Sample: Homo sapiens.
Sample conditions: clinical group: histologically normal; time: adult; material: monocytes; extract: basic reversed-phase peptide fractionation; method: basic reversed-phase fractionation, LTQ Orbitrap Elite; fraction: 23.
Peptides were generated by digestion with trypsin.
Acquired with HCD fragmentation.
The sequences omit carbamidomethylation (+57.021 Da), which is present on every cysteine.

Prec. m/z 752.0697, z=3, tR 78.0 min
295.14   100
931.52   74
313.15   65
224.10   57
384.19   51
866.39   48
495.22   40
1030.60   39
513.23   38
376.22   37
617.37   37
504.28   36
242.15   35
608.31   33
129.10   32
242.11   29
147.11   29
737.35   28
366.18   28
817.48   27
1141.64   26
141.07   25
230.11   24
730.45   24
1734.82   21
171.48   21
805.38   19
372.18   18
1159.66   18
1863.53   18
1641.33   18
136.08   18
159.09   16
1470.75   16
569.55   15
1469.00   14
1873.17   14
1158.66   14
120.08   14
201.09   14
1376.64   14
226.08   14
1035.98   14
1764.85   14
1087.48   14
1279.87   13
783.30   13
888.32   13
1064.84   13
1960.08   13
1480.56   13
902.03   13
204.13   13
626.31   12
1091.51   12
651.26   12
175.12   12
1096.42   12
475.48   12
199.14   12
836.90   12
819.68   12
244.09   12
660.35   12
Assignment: (+43.01)-PTAAELEEVLQVNSLIQTQK
Match confidence: 0.99
Other possibilities: none close
Modified residues: carbamylation on the N-terminus
Calculated mass: 2253.1852 Da
Error: +0.9 ppm
Bond coverage: 15 of 19
Protein match: Extended synaptotagmin-1 (ESYT1, Q9BSJ8)
Protein positions: 772-791
Organism: Homo sapiens
Residues the ladder does not order: E7-L10, T18-Q19
Ions assigned:
* 295.14 = b3-H2O+
* 931.52 = y8+
* 313.15 = b3+
* 224.10 = b2-H2O+
* 384.19 = b4+
* 866.39 = b8-H2O+
* 495.22 = b5-H2O+
* 1030.60 = y9+
* 513.23 = b5+
* 376.22 = y3+
* 617.37 = y5+
* 504.28 = y4+
* 242.15 = LQ internal
* 608.31 = b6-H2O+
* 129.10 = y1-H2O+
* 242.11 = b2+
* 147.11 = y1+
* 737.35 = b7-H2O+
* 366.18 = b4-H2O+
* 817.48 = y7+
* 1141.64 = y10-NH3+
* 141.07 = b1+
* 230.11 = QT internal
* 730.45 = y6+
* 372.18 = ELE internal
* 1159.66 = y10+ isotope
* 1158.66 = y10+
* 201.09 = AE internal
* 626.31 = b6+